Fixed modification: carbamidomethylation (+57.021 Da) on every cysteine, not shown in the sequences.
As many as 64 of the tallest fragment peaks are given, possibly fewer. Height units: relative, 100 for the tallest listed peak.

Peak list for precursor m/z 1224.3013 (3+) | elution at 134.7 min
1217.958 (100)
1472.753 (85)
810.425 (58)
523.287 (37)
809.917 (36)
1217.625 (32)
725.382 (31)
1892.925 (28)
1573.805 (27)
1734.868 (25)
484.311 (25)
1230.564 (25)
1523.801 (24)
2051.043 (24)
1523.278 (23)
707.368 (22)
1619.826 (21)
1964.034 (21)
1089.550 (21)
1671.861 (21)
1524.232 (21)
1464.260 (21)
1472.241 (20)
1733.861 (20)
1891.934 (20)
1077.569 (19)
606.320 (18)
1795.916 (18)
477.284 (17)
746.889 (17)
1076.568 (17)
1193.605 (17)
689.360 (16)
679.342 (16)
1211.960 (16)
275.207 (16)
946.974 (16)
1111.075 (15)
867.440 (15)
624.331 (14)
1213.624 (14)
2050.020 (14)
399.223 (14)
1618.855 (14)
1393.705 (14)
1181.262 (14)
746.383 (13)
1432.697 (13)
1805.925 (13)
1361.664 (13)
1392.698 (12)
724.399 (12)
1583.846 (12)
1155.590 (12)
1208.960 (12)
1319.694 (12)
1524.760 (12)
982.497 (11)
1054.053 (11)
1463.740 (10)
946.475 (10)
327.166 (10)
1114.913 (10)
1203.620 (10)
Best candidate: QSKPVTTPEEIAQVATISAN[Deamidated]GDKDIGNIISDAMKK (45%)
Labelled peaks: 275.207 (y2), 477.284 (y4), 679.342 (y6), 1076.568 (y10), 327.166 (b3-NH3), 523.287 (b5-NH3), 624.331 (b6-NH3), 724.399 (b7-H2O), 725.382 (b7-NH3), 1193.605 (b11-NH3), 1392.698 (b13-NH3), 746.383 (b14-NH3^2+), 2050.020 (b20-NH3), 1111.075 (b22-H2O^2+), 746.889 (b14-NH3^2+ iso1), 1077.569 (y10 iso1), 1393.705 (b13-NH3 iso1)

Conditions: The study covers Homo sapiens and Mus musculus. Enzyme: trypsin. The instrument was Q Exactive.